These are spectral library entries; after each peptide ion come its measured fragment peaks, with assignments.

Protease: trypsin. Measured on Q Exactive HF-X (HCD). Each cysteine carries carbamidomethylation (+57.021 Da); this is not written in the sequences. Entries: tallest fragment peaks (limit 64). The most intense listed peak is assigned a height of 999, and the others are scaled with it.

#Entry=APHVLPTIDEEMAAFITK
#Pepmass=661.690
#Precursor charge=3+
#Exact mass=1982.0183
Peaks
(102.0567;353) (immonium E)
(104.0545;283) (immonium M)
(110.0730;252) (immonium H)
(117.0715;174)
(120.0825;626) (immonium F)
(129.1039;332) (y1-H2O)
(130.0880;196) (y1-NH3)
(134.0983;252)
(143.0829;114) (int AA)
(147.1147;306) (y1)
(160.0775;160)
(169.1354;201)
(171.1149;139)
(177.1047;246)
(183.1508;118)
(197.1307;107) (int TI-H2O)
(205.0999;107)
(215.1418;147) (int TI)
(217.0848;188) (int DE-CO)
(229.1209;202) (int ID)
(237.1367;115) (int HV)
(245.0798;352) (int DE)
(248.1635;558) (y2)
(259.0948;124) (int EE)
(290.1527;144) (int AAF)
(291.1742;999)
(301.1908;494)
(303.1486;129)
(315.2318;262)
(350.2228;128) (int HVL)
(361.2481;252) (y3)
(374.1245;179) (int DEE)
(405.2299;235) (b4)
(427.2199;180)
(447.2805;140) (int PHVL)
(454.2300;238)
(455.2686;121)
(472.7698;161) (b9²⁺)
(490.3180;107) (a5)
(508.3186;349) (y4)
(518.3153;771) (b5)
(519.7686;360)
(541.3062;125)
(579.3585;478) (y5)
(601.8115;123) (b11²⁺)
(650.3956;849) (y6)
(698.4095;357) (b7-H2O)
(712.8927;108)
(713.3961;125)
(716.4190;385) (b7)
(781.4379;702) (y7)
(810.9555;298)
(811.4589;521)
(829.5051;211) (b8)
(891.4376;132)
(892.4613;116)
(910.4822;385) (y8)
(944.5298;184) (b9)
(1038.5258;205)
(1039.5265;373) (y9)
(1040.5444;145)
(1073.5760;165) (b10)
(1154.5537;275) (y10)
(1202.6194;180) (b11)
Assignment confidence: 0.99

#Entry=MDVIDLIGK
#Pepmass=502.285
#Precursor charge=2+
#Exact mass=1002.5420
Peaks
(104.0546;874) (immonium M)
(120.0824;119)
(126.0570;42)
(129.1041;202) (y1-H2O)
(130.0879;57) (y1-NH3)
(136.0776;42)
(147.1148;122) (y1)
(158.1022;45)
(173.1309;45)
(174.0605;206)
(175.1218;59)
(183.1517;37)
(185.1673;599) (int VI-CO)
(186.1257;53) (y2-H2O)
(187.1101;87) (y2-NH3)
(199.1831;44)
(201.0720;305)
(201.1262;82) (int ID-CO)
(202.0561;41)
(203.1239;204)
(204.1371;436) (y2)
(213.1626;181) (int VI)
(215.1047;74) (int DV)
(215.1410;65)
(217.1369;63)
(219.0826;398) (a2)
(229.1216;108) (int ID)
(231.1188;68)
(240.1373;36)
(243.1371;95)
(245.1322;39)
(247.0778;999) (b2)
(248.1638;39)
(258.1473;98)
(260.1999;47)
(300.1412;46)
(300.9184;71)
(300.9615;39)
(317.2225;255) (y3)
(328.1911;184) (int DVI)
(342.2070;291) (int IDL)
(346.1471;236) (b3)
(350.1543;38)
(387.2067;54)
(402.2521;61)
(413.2811;68) (y4-NH3)
(430.3077;207) (y4)
(441.2764;162) (int VIDL)
(442.2832;204)
(443.2199;214) (int DVID)
(455.2916;41) (int IDLI)
(484.3243;67)
(515.3357;74)
(528.3152;67) (y5-NH3)
(545.3364;440) (y5)
(556.3047;228)
(589.3630;43)
(658.4219;554) (y6)
(662.4072;198)
(757.4914;471) (y7)
(773.4825;126)
(791.4514;559)
(872.5205;590) (y8)
(904.5426;60)
Assignment confidence: 0.99

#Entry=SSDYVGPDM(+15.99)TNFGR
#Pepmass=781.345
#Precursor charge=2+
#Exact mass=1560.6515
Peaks
(112.2681;35)
(120.0823;33) (immonium F)
(129.1041;101)
(136.0776;167) (immonium Y)
(147.1145;48)
(157.0624;28) (b2-H2O)
(175.0736;44) (b2)
(175.1214;49) (y1)
(201.1259;40)
(229.1212;35)
(232.1440;65) (y2)
(235.1469;75) (int YV-CO)
(251.1061;91) (int DY-CO)
(263.1423;118) (int YV)
(272.0916;151) (b3-H2O)
(279.1009;99) (int DY)
(290.1019;526) (b3)
(300.9457;28)
(329.6734;33)
(344.1494;50)
(350.1751;27)
(351.2066;28)
(352.2099;28)
(366.1349;60) (int SDY)
(378.1705;30) (int DYV)
(379.2122;35) (y3)
(389.1741;37)
(408.1466;33)
(417.1441;29)
(425.1718;319) (a4)
(435.1545;52) (b4-H2O)
(453.1674;330) (b4)
(466.2339;31)
(467.2379;52)
(477.2180;116) (y8²⁺)
(479.2188;27)
(493.2574;30) (y4)
(505.7280;180) (y9²⁺)
(507.2143;51)
(524.2414;114) (a5)
(534.2265;49) (b5-H2O)
(552.2364;103) (b5)
(555.2645;85) (y10²⁺)
(561.2760;29)
(576.3287;112)
(576.8226;33)
(594.3141;55)
(658.3420;49)
(677.3511;44)
(741.3447;70) (y6)
(763.3710;101)
(764.3541;169)
(772.3936;36)
(889.4260;108) (y8-CH4SO)
(890.4404;40)
(946.4497;479) (y9-CH4SO)
(953.4257;285) (y8)
(992.4335;32) (y9-H2O)
(993.4182;31) (y9-NH3)
(1010.4486;999) (y9)
(1045.5173;98) (y10-CH4SO)
(1065.5392;30)
(1066.5439;45)
(1109.5214;165) (y10)
Assignment confidence: 0.99

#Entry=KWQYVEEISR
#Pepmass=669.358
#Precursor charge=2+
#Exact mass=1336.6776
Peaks
(101.0728;51) (immonium Q)
(101.1091;89) (a1)
(120.0827;69)
(129.0680;64)
(129.1042;999)
(131.1197;64)
(136.0776;82) (immonium Y)
(139.0887;42)
(143.1199;116)
(147.1149;67)
(157.0991;51)
(159.0938;296) (immonium W)
(168.1157;45)
(170.0624;112)
(175.1217;172) (y1)
(186.0903;65)
(195.1156;52)
(201.1259;40) (int IS)
(204.1158;40)
(212.1420;78)
(242.1533;189)
(244.0961;137)
(262.1548;58) (y2)
(270.1638;128)
(271.1807;120)
(286.1431;43)
(288.2075;77)
(296.1757;53)
(298.1229;49)
(298.1584;349) (b2-NH3)
(299.1687;42)
(315.1472;111) (int WQ)
(315.1861;174) (b2)
(347.1716;60)
(375.2414;107) (y3)
(425.2354;64) (b3-H2O)
(426.2202;67) (b3-NH3)
(443.2470;140) (b3)
(458.0744;47)
(504.2844;123) (y4)
(519.2230;78)
(588.2797;69)
(605.3029;74) (y9²⁺)
(633.3287;237) (y5)
(652.3278;43)
(660.3420;72)
(660.8411;243) (parent-NH3²⁺)
(705.3827;41) (b5)
(732.3977;284) (y6)
(781.3217;87)
(817.4327;43)
(822.3968;45)
(852.3588;128)
(895.4634;661) (y7)
(951.4387;49)
(996.4578;105)
(1005.5115;77) (y8-H2O)
(1006.5007;182) (y8-NH3)
(1022.4698;72)
(1023.5230;844) (y8)
(1038.4696;219)
(1094.5237;42)
(1095.5276;125)
(1209.6049;590) (y9)
Assignment confidence: 0.99

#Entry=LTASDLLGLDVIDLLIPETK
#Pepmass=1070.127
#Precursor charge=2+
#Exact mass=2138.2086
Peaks
(187.1465;24) (a2)
(197.1310;45) (b2-H2O)
(215.1418;43) (b2)
(227.1056;27) (int PE)
(227.1786;24) (int LL)
(230.1531;21) (y2-H2O)
(248.1637;168) (y2)
(268.1687;46) (b3-H2O)
(274.1071;26) (int ASD)
(316.1547;30) (int SDL)
(328.1540;43) (int PET)
(342.2080;34) (int DLL)
(357.1447;27)
(359.1968;30) (y3-H2O)
(375.1557;38) (int TASD)
(387.1916;39) (int ASDL)
(429.2405;26) (int SDLL)
(443.2157;21)
(452.2200;33)
(455.3000;21)
(456.2462;34) (y4-H2O)
(460.2454;17) (a5)
(470.2307;102) (b5-H2O)
(474.2621;999) (y4)
(488.2409;106) (b5)
(498.2945;18)
(500.2799;33)
(538.2942;18)
(554.3627;18)
(556.3050;80)
(565.3038;25)
(569.3343;17) (y5-H2O)
(573.3323;48) (a6)
(583.3160;146) (b6-H2O)
(587.3475;124) (y5)
(601.3272;114) (b6)
(613.3362;26)
(640.3359;27)
(658.3503;22)
(669.3915;80)
(686.4196;23) (a7)
(696.4012;56) (b7-H2O)
(700.4337;47) (y6)
(714.4126;52) (b7)
(726.4124;62)
(753.4253;37) (b8-H2O)
(771.4347;45) (b8)
(782.4740;32)
(813.5211;43) (y7)
(821.4877;19)
(839.4985;101)
(866.5053;20) (b9-H2O)
(884.5156;25) (b9)
(928.5472;50) (y8)
(952.5845;75)
(999.5487;20) (b10)
(1041.6305;53) (y9)
(1065.6646;20)
(1140.7018;37) (y10)
(1255.7301;98) (y11)
(1368.8136;37) (y12)
(1369.8158;38) (y12+i)
(1425.8376;203) (y13)
(1538.9271;64) (y14)
Assignment confidence: 0.99